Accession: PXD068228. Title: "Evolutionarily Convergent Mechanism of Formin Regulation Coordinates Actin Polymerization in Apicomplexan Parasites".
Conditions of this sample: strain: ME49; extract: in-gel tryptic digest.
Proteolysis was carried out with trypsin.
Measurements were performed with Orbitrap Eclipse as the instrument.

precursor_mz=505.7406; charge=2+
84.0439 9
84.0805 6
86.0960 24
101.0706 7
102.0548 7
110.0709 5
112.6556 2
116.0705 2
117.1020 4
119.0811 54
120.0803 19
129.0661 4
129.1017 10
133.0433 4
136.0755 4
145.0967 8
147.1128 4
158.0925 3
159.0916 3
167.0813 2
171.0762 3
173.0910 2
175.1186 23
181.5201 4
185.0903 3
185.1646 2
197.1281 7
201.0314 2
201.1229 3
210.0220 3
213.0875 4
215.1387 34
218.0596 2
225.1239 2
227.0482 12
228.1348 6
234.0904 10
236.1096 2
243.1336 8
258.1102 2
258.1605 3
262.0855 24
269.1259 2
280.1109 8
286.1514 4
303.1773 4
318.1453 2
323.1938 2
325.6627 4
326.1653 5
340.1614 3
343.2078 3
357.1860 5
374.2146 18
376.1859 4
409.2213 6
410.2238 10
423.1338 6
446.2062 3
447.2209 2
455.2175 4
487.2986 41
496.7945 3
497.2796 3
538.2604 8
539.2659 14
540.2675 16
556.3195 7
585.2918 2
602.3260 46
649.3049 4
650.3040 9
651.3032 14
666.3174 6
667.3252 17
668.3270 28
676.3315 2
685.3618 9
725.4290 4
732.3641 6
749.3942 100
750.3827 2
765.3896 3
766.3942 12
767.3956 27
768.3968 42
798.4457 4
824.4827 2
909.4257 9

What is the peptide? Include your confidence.
TC[Carbamidomethyl]FDIAQR - near certain

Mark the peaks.
- imm(Q-NH3), 84.0439
- imm(L/I), 86.0960
- imm(Q), 101.0706
- imm(F), 120.0803
- imm(C(cam)), 133.0433
- y1-NH3+, 158.0925
- y1+, 175.1186
- a2+, 234.0904
- b2+, 262.0855
- y2-NH3+, 286.1514
- y2+, 303.1773
- y3-NH3+, 357.1860
- y3+, 374.2146
- internal FDI, 376.1859
- internal C[Carbamidomethyl]FD, 423.1338
- y7-H2O++, 446.2062
- internal FDIA, 447.2209
- y7++, 455.2175
- y4+, 487.2986
- y5+, 602.3260
- y6-NH3+, 732.3641
- y6+, 749.3942
- y7+, 909.4257
Probable co-eluting peptide: EIVQESFR (2+, m/z 504.26): b2+ 243.1336, y3+ 409.2213, y4+ 538.2604, y5+ 666.3174, y6+ 765.3896